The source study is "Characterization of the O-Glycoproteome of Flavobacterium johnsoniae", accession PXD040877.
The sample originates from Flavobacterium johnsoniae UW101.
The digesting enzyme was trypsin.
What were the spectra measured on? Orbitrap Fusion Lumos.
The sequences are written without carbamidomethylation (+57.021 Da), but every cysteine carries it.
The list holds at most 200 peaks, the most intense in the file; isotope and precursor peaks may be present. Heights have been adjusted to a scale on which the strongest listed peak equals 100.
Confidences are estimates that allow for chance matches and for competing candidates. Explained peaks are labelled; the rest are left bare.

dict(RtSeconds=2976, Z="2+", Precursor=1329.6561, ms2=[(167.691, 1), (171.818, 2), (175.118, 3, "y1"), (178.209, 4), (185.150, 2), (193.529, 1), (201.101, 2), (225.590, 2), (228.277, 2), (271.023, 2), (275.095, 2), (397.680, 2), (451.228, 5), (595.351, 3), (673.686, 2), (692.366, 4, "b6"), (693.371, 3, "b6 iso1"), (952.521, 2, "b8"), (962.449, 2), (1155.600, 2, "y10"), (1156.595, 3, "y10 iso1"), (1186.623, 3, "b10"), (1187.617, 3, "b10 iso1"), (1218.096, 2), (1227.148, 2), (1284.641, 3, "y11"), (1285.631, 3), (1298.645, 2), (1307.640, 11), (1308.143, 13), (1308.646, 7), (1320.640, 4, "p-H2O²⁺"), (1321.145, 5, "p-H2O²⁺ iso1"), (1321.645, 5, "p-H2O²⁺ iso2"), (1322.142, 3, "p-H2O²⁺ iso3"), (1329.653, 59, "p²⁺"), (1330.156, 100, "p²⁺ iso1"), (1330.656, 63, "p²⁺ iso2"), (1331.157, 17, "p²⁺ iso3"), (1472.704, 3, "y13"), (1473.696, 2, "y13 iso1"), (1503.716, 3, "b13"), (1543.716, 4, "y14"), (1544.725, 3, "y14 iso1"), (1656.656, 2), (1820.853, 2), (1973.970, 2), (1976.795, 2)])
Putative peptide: [-17.0265]-QIPVRDFLYAGMENTTTTLFTTR
ID confidence: high, 90%
Modifications: cyclisation to pyroglutamate on the N-terminus
Elemental formula: C119H184N30O37S
Mass error: -6.9 ppm
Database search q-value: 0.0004
Protein: Aminopeptidase N (Fjoh_2928, A5FFR3)
Protein positions: 249-271
Precursor neutral mass: 2657.298 Da
Order not shown by the fragments: Q1-D6, F7-L8, G11-M12, N14-T22